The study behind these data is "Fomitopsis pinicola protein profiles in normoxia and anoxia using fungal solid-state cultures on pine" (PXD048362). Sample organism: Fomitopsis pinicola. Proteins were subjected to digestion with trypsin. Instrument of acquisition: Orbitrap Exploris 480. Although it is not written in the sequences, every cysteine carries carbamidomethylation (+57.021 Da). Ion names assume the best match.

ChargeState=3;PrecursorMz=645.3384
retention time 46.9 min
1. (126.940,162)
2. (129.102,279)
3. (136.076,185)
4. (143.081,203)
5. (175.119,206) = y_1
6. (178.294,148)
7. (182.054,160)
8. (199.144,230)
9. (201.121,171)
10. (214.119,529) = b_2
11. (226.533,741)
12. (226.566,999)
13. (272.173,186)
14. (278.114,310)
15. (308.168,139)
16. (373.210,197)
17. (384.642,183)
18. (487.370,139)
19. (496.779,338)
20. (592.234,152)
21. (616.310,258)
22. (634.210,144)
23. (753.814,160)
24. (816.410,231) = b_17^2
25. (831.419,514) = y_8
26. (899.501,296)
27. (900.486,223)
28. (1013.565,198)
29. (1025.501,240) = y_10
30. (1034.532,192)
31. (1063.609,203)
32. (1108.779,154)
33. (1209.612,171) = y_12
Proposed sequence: VNVNGGAIALGHPLGCTGAR (fairly high)
Modified residues: only the fixed ones | Molecular formula: C81H136N28O25S | Calculated monoisotopic mass: 1932.9952 Da | Error: -1.0 ppm | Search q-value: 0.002 | Order not shown by the fragments: V1-N2, V3-I8, A9-L10, G11-H12, P13-T17, G18-A19